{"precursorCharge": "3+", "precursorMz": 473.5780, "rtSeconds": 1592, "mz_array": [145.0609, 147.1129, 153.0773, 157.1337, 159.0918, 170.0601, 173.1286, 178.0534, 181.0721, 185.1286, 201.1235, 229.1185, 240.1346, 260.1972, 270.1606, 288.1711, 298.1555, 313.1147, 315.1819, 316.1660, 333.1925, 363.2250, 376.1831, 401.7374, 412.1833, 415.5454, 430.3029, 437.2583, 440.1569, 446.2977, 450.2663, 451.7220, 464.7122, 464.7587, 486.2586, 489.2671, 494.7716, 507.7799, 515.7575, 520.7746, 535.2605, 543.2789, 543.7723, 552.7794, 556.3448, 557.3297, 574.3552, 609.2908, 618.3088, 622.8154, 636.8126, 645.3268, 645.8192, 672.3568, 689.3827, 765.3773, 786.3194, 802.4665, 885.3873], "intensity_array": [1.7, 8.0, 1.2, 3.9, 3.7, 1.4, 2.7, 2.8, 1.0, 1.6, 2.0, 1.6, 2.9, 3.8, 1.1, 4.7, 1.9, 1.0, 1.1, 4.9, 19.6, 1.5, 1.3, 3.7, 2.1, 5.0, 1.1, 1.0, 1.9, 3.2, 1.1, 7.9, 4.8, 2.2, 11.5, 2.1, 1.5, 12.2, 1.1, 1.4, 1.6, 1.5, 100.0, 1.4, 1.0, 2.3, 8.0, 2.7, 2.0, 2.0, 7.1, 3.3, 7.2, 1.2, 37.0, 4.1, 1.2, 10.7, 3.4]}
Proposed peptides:
1. ALVRERMDDWK [near certain]
Monoisotopic mass: 1417.7136 Da | Intensity explained: 50% | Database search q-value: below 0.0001 | Precursor neutral mass: 1417.712 Da | Residues the ladder does not order: A1-L2, V3-R6, M7-D8
Explained peaks:
| m/z | ion |
|---|---|
| 147.1129 | y1 |
| 333.1925 | y2 |
| 185.1286 | b2 |
| 363.2250 | b6++ |
| 486.2586 | b8++ |
| 543.7723 | b9++ |
| 636.8126 | b10++ |
| 315.1819 | y2-H2O |
| 316.1660 | y2-NH3 |
| 609.2908 | y9-NH3++ |
| 535.2605 | b9-NH3++ |
| 157.1337 | a2 |
| 159.0918 | immonium W |
Further peaks fit a co-eluting peptide: GSIDQSVLK [z=2] - b2 145.0609, y2 260.1972, y4 446.2977, y5 574.3552, y6 689.3827, y7 802.4665

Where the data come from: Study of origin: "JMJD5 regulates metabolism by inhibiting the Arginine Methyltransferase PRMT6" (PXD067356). Organisms in this study: Homo sapiens and Mus musculus. The sample: genotype: JMJD5 catalytically dead mutant. Cleaved with trypsin. The mass spectrometer used was Orbitrap Fusion Lumos, with HCD as the fragmentation method.